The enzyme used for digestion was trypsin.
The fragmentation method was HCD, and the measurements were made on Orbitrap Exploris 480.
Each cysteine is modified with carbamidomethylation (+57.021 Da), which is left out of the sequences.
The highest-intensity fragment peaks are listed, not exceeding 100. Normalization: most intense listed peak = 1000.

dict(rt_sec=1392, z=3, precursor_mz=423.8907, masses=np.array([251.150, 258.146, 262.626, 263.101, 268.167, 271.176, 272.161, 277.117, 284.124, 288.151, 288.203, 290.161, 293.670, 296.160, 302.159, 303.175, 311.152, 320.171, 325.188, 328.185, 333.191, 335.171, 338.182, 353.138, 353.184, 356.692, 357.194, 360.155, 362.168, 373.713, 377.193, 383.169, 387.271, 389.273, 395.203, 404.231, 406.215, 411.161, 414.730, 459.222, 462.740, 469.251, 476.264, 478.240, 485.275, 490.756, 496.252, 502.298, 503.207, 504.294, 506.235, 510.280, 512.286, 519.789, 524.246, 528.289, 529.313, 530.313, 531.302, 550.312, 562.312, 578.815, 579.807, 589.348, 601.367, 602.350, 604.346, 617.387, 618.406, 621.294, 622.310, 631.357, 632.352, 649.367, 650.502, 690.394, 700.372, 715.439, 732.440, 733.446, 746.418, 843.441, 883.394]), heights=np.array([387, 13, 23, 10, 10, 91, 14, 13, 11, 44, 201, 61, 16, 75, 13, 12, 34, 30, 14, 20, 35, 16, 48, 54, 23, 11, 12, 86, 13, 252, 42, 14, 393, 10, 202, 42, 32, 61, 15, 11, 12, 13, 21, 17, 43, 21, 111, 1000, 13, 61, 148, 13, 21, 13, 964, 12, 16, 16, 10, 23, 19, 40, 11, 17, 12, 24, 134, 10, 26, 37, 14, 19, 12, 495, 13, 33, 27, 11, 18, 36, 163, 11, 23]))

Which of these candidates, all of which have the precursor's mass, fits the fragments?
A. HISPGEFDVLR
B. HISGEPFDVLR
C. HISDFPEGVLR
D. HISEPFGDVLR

HISGEPFDVLR, choice B. The b and y ion matches total 10 for A, 15 for B, 5 for C and 6 for D.

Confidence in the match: 99%
Interpreted peaks: y4 (502.298); b5 (524.246); y5 (649.367); y3 (387.271); b2 (251.150); y6++ (373.713); b4 (395.203); y2 (288.203); y6 (746.418); b5-H2O (506.235); a5 (496.252); y2-NH3 (271.176); int PFD (360.155); b3 (338.182); y4-NH3 (485.275); b4-H2O (377.193); b6 (621.294); b6++ (311.152); b3-H2O (320.171); b8 (883.394); b5++ (262.626); int DVL (328.185); y5-H2O (631.357); y5++ (325.188); int ISG (258.146); int FDV (362.168); int PFDV (459.222); int GEP (284.124); int FD (263.101)